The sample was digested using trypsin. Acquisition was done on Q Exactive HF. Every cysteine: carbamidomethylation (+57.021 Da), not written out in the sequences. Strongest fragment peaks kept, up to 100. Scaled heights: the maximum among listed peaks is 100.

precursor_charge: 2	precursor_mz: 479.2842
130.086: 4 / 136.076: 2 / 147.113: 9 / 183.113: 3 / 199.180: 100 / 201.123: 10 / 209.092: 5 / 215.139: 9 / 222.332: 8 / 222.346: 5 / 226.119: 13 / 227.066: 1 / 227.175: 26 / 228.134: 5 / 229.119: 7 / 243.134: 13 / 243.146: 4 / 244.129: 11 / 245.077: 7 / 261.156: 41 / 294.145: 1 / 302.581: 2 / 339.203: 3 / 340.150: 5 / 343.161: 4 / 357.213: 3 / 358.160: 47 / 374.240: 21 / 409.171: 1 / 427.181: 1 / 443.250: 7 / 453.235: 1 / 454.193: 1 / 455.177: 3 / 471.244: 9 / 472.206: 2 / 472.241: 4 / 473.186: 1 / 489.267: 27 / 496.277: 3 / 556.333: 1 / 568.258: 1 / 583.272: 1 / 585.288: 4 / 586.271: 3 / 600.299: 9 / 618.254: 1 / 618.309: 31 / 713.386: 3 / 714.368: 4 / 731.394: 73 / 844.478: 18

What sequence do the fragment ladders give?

The precursor, m/z 479.2842 with charge state 2+, has neutral mass 956.554 Da.

Reading the y ions from the C-terminus, with water plus a proton (19.018) as the start:
y1 147.113: +128.095 = K
y2 261.156: +114.043 = N
y3 374.240: +113.084 = L/I
y4 489.267: +115.027 = D
y5 618.309: +129.042 = E
y6 731.394: +113.085 = L/I
y7 844.478: +113.084 = L/I
Last y -> MH+ (whole peptide): 113.08 = L/I

Spectrum assigned to LLLEDLNK (calc. 956.554 Da). The mass differences alone cannot distinguish L from I.

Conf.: 99%
Interpreted peaks: y1-NH3 at 130.086, y1 at 147.113, a2 at 199.180, DL-CO internal at 201.123, LE-CO internal at 215.139, ED-H2O internal at 227.066, b2 at 227.175, LN internal at 228.134, DL internal at 229.119, LE internal at 243.134, y2-H2O at 243.146, y2-NH3 at 244.129, ED internal at 245.077, y2 at 261.156, LED-H2O internal at 340.150, DLN internal at 343.161, y3-NH3 at 357.213, LED internal at 358.160, y3 at 374.240, LLED internal at 471.244, EDLN internal at 472.206, y4-NH3 at 472.241, y4 at 489.267, y5-H2O at 600.299, y5 at 618.309, y6-H2O at 713.386, y6-NH3 at 714.368, y6 at 731.394, y7 at 844.478